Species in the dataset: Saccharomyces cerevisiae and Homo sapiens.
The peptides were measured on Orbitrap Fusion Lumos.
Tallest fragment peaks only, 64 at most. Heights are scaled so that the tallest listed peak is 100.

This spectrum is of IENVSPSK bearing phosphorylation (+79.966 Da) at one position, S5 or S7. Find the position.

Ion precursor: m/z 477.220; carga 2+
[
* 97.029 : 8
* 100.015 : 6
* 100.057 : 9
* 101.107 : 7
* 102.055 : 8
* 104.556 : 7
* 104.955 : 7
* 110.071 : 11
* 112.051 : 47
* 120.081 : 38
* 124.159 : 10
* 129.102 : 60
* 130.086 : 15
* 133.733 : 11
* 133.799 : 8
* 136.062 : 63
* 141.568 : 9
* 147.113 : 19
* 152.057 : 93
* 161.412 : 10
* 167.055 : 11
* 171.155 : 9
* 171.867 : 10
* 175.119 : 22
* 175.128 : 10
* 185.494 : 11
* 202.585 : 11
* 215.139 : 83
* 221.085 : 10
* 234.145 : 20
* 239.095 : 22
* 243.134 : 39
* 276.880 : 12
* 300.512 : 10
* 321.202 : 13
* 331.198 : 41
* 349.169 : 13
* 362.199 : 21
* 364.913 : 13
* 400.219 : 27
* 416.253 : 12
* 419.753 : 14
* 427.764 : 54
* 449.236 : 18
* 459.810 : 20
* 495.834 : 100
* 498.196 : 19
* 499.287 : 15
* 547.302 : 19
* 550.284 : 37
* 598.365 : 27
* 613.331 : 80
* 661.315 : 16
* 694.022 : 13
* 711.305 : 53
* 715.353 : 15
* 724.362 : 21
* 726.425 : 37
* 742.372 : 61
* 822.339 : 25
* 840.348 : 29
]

The residue carrying it is S5: IENVS(+79.97)PSK. The assignment to S5 agrees with y2 at 234.145 and y3 at 331.198, while the assignment to S7 does not.

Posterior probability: 99%
Matched peaks: {"147.113": "y1", "234.145": "y2", "331.198": "y3", "498.196": "y4", "711.305": "y6", "840.348": "y7", "243.134": "b2", "129.102": "y1-H2O", "130.086": "y1-NH3", "400.219": "y4-H3PO4", "499.287": "y5-H3PO4", "613.331": "y6-H3PO4", "742.372": "y7-H3PO4", "822.339": "y7-H2O", "215.139": "a2", "101.107": "K immonium", "102.055": "E immonium"}